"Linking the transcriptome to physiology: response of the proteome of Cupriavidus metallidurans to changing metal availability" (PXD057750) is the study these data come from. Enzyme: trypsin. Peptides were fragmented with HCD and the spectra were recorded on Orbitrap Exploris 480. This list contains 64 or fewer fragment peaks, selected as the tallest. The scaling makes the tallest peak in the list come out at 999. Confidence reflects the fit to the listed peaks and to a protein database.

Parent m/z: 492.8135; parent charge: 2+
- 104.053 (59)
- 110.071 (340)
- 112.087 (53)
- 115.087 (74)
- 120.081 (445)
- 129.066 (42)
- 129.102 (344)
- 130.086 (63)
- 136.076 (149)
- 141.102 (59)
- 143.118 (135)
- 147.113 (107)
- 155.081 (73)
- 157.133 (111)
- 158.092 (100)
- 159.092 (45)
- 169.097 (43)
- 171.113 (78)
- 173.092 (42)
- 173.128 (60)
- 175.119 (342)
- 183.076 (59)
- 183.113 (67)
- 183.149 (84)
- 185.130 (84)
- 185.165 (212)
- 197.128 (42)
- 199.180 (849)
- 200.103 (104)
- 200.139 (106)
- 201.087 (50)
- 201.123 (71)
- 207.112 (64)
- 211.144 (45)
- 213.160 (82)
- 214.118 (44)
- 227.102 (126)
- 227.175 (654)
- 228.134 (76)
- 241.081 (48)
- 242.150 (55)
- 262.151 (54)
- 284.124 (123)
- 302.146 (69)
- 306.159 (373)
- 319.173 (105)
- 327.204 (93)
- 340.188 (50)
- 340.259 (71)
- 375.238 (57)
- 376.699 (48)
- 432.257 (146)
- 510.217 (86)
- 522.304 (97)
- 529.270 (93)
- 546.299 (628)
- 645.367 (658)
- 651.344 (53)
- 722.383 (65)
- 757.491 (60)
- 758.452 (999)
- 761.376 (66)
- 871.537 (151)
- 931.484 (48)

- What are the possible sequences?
  LLLVNLSGR (confidence 99%)

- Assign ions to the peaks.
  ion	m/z
y(1)	175.119
y(3)	319.173
y(4)	432.257
y(5)	546.299
y(6)	645.367
y(7)	758.452
y(8)	871.537
b(2)	227.175
b(3)	340.259
y(1)-NH3	158.092
y(3)-NH3	302.146
y(5)-NH3	529.270
a(2)	199.180
internal LS-CO	173.128
internal LS-H2O	183.113
internal LV-CO	185.165
internal NL-CO	200.139
internal LS	201.123
internal LV	213.160
internal VN	214.118
internal NL	228.134
internal LVN	327.204
imm R-NH3	112.087